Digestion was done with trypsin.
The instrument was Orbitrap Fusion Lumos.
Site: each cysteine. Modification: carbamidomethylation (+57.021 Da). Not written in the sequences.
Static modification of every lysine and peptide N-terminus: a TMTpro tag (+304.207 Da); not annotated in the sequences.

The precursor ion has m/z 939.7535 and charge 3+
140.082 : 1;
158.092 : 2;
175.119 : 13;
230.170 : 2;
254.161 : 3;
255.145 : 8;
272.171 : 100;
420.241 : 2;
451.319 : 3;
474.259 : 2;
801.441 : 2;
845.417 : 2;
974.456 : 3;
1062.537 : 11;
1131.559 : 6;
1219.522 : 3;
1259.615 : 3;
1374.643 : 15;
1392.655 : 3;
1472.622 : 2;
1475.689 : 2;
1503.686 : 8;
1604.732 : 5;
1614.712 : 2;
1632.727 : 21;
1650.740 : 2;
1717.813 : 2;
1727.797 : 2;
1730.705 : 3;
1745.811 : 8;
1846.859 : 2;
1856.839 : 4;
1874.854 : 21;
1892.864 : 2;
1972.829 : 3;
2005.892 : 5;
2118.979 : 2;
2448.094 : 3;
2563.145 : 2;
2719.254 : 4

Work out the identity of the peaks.
y(1)-NH3 158.092, y(1) 175.119, y(2)-H2O 254.161, y(2)-NH3 255.145, y(2) 272.171, b(1) 420.241, b(5) 2+ 474.259, b(4)-NH3 801.441, y(7) 845.417, y(8) 974.456, b(6) 1062.537, b(7)-H3PO4 1131.559, b(8)-H3PO4 1259.615, b(9)-H3PO4 1374.643, b(9) 1472.622, b(10)-H3PO4 1503.686, b(11)-H3PO4 1632.727, b(11) 1730.705, b(12)-H3PO4 1745.811, b(13)-H3PO4 1874.854, b(13) 1972.829, b(14)-H3PO4 2005.892, b(15)-H3PO4 2118.979, b(18)-H3PO4 2448.094

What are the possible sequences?
DRLEEDS[Phospho]QDEEIEMLVDDPR 99%

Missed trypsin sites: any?
No cut occurred after R2, so the count is 1.

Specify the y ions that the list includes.
y1, y2, y7 and y8.

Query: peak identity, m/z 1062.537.
Peak m/z 1062.537 -> b(6): the first 6 residues (DRLEED), charge 1+.

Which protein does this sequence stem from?
FERM domain-containing protein 6 (Frmd6, Q8C0V9), residues 444 to 463.